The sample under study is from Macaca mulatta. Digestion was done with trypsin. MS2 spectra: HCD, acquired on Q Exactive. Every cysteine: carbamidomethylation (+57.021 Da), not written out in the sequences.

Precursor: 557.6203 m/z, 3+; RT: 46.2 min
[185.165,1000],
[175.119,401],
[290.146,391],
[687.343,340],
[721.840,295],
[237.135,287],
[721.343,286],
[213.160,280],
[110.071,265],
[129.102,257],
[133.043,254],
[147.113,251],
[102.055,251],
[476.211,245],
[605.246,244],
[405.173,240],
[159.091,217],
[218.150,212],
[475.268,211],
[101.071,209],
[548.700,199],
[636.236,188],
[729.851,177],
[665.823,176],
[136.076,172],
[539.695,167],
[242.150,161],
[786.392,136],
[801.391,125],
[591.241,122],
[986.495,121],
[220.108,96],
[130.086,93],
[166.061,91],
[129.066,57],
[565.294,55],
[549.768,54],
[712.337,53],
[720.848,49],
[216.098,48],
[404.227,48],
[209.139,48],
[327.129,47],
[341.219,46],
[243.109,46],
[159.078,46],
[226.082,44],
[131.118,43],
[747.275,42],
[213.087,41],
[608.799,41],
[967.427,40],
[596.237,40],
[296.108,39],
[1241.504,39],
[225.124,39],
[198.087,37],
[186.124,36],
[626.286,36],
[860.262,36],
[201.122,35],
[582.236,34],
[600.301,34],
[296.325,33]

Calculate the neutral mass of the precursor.
The neutral mass is 1669.839 Da, from (m/z − 1.00728) × 3.

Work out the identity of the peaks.
y1 +K 147.113 | y2 +A 218.150 | y3 +W 404.227 | y4 +A 475.268 | y6 +PD 687.343 | y7 +N 801.391 | y9 +GK 986.495 | y11^2+ +TE 608.799 | y12^2+ +N 665.823 | y13^2+ +Q 729.851 | y14^2+ +L 786.392 | b2 +VL 213.160 | b3 +Q 341.219 | y1-H2O 129.102 | y1-NH3 130.086 | y2-NH3 201.122 | y10-NH3^2+ 549.768 | y13-H2O^2+ 720.848 | y13-NH3^2+ 721.343 | a2 185.165 | internal-GK 186.124 | internal-NT-H2O 198.087 | internal-PD 213.087 | internal-NT 216.098 | internal-LQ 242.150 | internal-QN 243.109 | internal-NPD 327.129 | Imm-Q 101.071 | Imm-E 102.055 | Imm-W 159.091 | y13-NH3^2+ isotope 721.840

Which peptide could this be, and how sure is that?
VLQNTEGKNPDAWAK
Est. probability: 99%
Alternatives: none

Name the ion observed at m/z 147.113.
For m/z 147.113, the assignment is y1: the last residue (K), charge 1+.

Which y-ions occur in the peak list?
y1, y2, y3, y4, y6, y7, y9, y11, y12, y13 and y14.